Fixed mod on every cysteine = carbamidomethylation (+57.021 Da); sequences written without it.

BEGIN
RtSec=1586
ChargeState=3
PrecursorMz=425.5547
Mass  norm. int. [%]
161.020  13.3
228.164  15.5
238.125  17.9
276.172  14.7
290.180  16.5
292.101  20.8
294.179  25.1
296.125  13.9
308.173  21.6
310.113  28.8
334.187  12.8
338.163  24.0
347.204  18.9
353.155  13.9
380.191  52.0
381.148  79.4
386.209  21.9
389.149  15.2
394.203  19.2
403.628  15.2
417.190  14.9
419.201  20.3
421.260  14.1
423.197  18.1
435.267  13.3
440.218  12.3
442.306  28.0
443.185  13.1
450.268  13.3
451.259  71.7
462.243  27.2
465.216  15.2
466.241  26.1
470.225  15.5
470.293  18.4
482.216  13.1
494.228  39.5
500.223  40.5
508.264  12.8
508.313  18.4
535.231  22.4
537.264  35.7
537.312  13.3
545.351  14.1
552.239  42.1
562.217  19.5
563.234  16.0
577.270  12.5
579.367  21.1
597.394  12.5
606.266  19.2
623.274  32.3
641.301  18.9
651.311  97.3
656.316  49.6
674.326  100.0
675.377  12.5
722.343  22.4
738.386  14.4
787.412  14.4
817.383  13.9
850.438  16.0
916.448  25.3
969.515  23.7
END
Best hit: MKVELHGDAFK
ID confidence: 98%
Modifications: none; Chemical formula: C57H91N15O16S; Monoisotopic mass: 1273.6489 Da; Error: -5.2 ppm; Bonds covered: 6 of 10
Fragment ions:
y2: 294.179
internal-LHG: 308.173
internal-HGD: 310.113
y3-H2O: 347.204
internal-ELH: 380.191
internal-HGDA: 381.148
y7^2: 394.203
internal-LHGD: 423.197
y4-H2O: 462.243
internal-KVEL: 470.293
y9^2: 508.264
y5: 537.264
y6-H2O: 656.316
y6: 674.326
b6: 738.386
y7: 787.412
y8: 916.448

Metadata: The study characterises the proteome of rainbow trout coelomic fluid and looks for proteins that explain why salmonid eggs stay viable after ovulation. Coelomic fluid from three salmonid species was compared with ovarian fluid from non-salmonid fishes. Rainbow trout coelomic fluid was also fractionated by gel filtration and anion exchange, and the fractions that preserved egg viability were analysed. The digesting enzyme was trypsin. Instrument | timsTOF Pro.